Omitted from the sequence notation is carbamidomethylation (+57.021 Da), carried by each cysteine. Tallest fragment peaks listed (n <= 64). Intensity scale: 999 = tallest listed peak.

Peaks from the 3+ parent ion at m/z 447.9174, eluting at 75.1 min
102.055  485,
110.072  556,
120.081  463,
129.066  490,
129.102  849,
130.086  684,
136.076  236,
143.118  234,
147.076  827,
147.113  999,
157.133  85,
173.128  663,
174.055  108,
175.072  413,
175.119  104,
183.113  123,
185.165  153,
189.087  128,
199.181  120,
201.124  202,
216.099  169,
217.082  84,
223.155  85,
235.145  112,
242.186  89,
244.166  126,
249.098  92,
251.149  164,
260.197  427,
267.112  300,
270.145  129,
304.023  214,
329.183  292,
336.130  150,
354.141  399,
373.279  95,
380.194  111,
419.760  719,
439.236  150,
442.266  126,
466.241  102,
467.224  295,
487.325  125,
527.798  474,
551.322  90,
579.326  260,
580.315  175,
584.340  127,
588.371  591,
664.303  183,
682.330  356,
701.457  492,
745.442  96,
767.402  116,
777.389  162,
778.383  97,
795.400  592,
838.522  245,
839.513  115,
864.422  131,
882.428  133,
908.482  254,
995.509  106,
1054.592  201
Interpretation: SSISEHITNILK
Estimated confidence: confident
Modified residues: none | Chemical formula: C58H100N16O20 | Share of listed intensity explained: 67% | Cleavages seen: 9 of 11 | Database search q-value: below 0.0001
What each peak is: 147.11 = y1, 129.10 = y1-H2O, 147.08 = a2, 419.76 = y7++, 130.09 = y1-NH3, 173.13 = int SI-CO, 588.37 = y5, 110.07 = imm(H), 701.46 = y6, 102.06 = imm(E), 527.80 = y9++, 260.20 = y2, 175.07 = b2, 354.14 = int SEH, 467.22 = int ISEH, 329.18 = int ITN, 838.52 = y7, 201.12 = int SI, 1054.59 = y9, 216.10 = int TN, 251.15 = int HI, 336.13 = int SEH-H2O, 270.15 = b3-H2O, 189.09 = int SE-CO, 584.34 = y10++, 244.17 = y4++, 442.27 = int ITNI, 487.33 = y4, 183.11 = int SI-H2O, 380.19 = int EHI, 466.24 = int HITN, 373.28 = y3, 242.19 = y2-H2O, 223.16 = int HI-CO, 217.08 = int SE

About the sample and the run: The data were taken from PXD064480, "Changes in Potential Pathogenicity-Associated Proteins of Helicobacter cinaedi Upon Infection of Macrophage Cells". Sample organism: Helicobacter cinaedi CCUG 18818 = ATCC BAA-847. Bacterial cells lysed in SDS/urea, reduced with DTT, alkylated with iodoacetamide, trypsin digested, StageTip desalted; nanoLC on 50 cm C18 column, Q Exactive HF-X DDA top-15 HCD; Mascot and X! Tandem search. Sample conditions: strain: ATCC BAA-847. The digest was prepared with trypsin.